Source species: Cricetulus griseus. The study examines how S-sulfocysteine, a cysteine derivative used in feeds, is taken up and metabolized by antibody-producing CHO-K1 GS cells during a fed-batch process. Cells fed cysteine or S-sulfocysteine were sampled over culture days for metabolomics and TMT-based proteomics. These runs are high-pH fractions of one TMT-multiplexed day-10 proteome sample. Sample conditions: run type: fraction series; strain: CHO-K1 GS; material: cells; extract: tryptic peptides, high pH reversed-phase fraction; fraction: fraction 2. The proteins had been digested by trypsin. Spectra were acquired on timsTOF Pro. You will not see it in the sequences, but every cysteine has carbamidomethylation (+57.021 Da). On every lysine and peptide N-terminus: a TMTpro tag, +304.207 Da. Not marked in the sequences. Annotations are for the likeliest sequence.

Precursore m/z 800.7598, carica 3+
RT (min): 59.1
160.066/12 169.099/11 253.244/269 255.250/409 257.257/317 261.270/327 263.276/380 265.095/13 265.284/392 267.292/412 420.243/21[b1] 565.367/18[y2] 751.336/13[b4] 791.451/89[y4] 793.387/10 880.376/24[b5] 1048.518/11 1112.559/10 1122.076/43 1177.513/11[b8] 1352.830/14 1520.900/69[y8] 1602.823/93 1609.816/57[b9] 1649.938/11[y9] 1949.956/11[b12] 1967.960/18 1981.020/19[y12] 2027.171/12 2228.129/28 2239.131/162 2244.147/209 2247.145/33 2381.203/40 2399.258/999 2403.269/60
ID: DGNCEPAEKPENK [strong]
Modified residues: only the fixed ones; Chemical formula: C83[13C]21H169N21[15N]6O34S; Calculated mass: 2399.2573 Da; Intensity explained: 7%; Backbone bonds with an ion: 7 of 12; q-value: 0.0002; Neutral mass: 2399.258 Da; Order taken from the database: G2-C4, P6-E8, P10-E11